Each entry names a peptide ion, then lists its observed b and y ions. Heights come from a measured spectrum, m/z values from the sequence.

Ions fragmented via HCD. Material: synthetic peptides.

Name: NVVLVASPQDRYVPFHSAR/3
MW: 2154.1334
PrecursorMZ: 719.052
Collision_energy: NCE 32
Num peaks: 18
175.12 12 y1
214.12 49 b2
246.16 2 y2
313.19 43 b3
426.27 10 b4
470.25 3 y4
525.34 2 b5
566.80 25 y9^2
714.37 16 y6
736.87 14 y12^2
780.39 29 y13^2
813.44 2 y7
815.91 77 y14^2
865.44 73 y15^2
921.98 98 y16^2
971.52 100 y17^2
976.50 7 y8
1132.60 2 y9

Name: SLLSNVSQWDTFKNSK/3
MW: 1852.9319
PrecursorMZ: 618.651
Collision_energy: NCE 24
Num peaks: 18
147.11 3 y1
201.12 38 b2
234.14 1 y2
314.21 7 b3
348.19 2 y3
401.24 2 b4
513.26 1 y8^2
577.29 1 y9^2
614.35 2 b6
620.80 17 y10^2
670.34 8 y11^2
724.40 3 y6
727.36 17 y12^2
770.87 72 y13^2
827.42 100 y14^2
839.43 2 y7
1025.51 3 y8
1240.60 3 y10

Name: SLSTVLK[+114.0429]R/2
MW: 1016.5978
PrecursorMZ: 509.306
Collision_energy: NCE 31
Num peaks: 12
175.12 7 y1
201.12 32 b2
288.16 7 b3
315.21 3 y4^2
365.73 1 y5^2
389.20 1 b4
409.25 4 y6^2
417.26 11 y2
530.34 39 y3
629.41 29 y4
730.46 29 y5
817.49 100 y6

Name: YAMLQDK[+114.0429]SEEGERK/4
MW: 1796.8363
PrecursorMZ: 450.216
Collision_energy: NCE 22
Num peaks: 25
147.11 3 y1
152.11 3 y2^2
235.11 33 b2
303.21 3 y2
309.66 5 y5^2
359.52 5 y8^3
366.15 12 b3
374.19 2 y6^2
397.86 5 y9^3
417.70 28 y7^2
440.54 5 y10^3
478.24 30 y11^3
479.23 8 b4
489.28 6 y4
521.92 100 y12^3
538.77 14 y8^2
545.60 70 y13^3
596.28 43 y9^2
607.29 1 b5
618.32 7 y5
660.31 44 y10^2
716.85 49 y11^2
722.32 2 b6
782.38 2 y12^2
834.40 1 y7

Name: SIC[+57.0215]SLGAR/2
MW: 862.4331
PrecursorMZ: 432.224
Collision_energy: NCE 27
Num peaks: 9
175.12 3 y1
201.12 17 b2
303.18 13 y3
332.17 17 y6^2
361.15 4 b3
388.71 2 y7^2
416.26 10 y4
503.29 28 y5
663.32 100 y6

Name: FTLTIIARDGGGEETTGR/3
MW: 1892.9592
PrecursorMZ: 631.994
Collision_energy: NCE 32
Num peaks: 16
175.12 9 y1
249.12 19 b2
333.19 2 y3
362.21 1 b3
434.24 5 y4
463.26 6 b4
563.28 5 y5
567.76 5 y11^2
603.28 21 y12^2
659.82 69 y13^2
716.36 58 y14^2
766.89 100 y15^2
823.43 93 y16^2
863.39 7 y9
873.95 22 y17^2
978.41 4 y10

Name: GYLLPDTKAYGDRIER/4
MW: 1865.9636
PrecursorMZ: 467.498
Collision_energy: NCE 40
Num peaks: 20
175.12 100 y1
221.09 23 b2
287.18 13 y4^2
304.16 4 y2
327.17 5 y8^3
334.18 7 b3
369.87 1 y9^3
373.20 4 y6^2
403.55 6 y10^3
441.89 4 y11^3
454.73 14 y7^2
474.24 26 y12^3
490.25 48 y8^2
554.30 20 y9^2
573.35 9 y4
604.82 59 y10^2
662.34 38 y11^2
710.86 29 y12^2
908.46 2 y7
979.50 2 y8

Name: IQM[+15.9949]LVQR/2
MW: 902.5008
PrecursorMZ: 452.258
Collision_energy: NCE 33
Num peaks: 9
175.12 100 y1
242.15 48 b2
303.18 47 y2
389.19 11 b3
395.72 8 y6^2
402.25 59 y3
515.33 82 y4
662.37 91 y5
790.42 20 y6

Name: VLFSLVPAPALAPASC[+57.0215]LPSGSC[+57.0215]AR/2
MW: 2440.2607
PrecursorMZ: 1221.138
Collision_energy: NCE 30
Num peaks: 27
175.12 2 y1
213.16 21 b2
360.23 13 b3
447.26 42 b4
493.22 2 y4
550.24 5 y5
560.34 57 b5
631.78 7 y12^2
659.41 23 b6
667.30 4 y13^2
734.33 33 y7
807.89 28 y16^2
827.50 2 b8
847.41 5 y8
891.93 21 y18^2
941.47 6 y19^2
1007.44 5 y9
1094.47 8 y10
1165.51 2 y11
1262.56 90 y12
1333.60 31 y13
1446.68 9 y14
1517.72 2 y15
1614.77 30 y16
1685.81 5 y17
1782.86 100 y18
1881.93 5 y19

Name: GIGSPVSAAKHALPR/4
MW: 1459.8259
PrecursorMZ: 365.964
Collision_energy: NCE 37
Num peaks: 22
171.11 12 b2
175.12 18 y1
228.13 3 b3
272.17 31 y2
297.18 44 y5^2
315.17 4 b4
361.23 7 y6^2
382.90 2 y11^3
385.26 20 y3
396.75 9 y7^2
412.22 3 b5
432.26 8 y8^2
456.29 83 y4
475.78 36 y9^2
525.31 12 y10^2
573.84 1 y11^2
593.35 100 y5
721.45 21 y6
792.48 19 y7
863.52 9 y8
950.55 18 y9
1049.62 4 y10

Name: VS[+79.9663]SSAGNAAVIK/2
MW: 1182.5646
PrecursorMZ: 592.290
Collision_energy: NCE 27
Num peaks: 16
147.11 23 y1
260.20 33 y2
267.07 23 b2
359.27 15 y3
372.22 3 y8^2
415.74 8 y9^2
430.30 12 y4
441.14 3 b4
459.26 2 y10^2
501.34 14 y5
615.38 13 y6
672.40 100 y7
743.44 54 y8
830.47 47 y9
917.51 40 y10
1084.50 13 y11

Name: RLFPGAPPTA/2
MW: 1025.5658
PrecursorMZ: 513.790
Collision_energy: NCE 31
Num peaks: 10
191.10 2 y2
288.16 10 y3
321.69 3 b6^2
370.22 3 b7^2
385.21 48 y4
417.26 5 b3
571.34 11 b5
610.32 2 y7
642.37 100 b6
739.42 4 b7

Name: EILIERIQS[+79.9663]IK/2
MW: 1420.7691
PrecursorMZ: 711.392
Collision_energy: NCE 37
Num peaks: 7
147.11 100 y1
243.13 95 b2
260.20 16 y2
356.22 29 b3
754.45 24 b6
867.53 10 b7
995.59 11 b8

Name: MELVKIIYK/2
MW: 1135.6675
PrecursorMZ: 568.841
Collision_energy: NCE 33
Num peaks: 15
147.11 58 y1
261.09 100 b2
310.18 45 y2
374.17 39 b3
423.26 18 y3
438.80 22 y7^2
503.32 18 y8^2
536.34 23 y4
664.44 42 y5
714.42 18 b6
763.51 41 y6
827.51 16 b7
876.59 58 y7
990.57 15 b8
1005.63 18 y8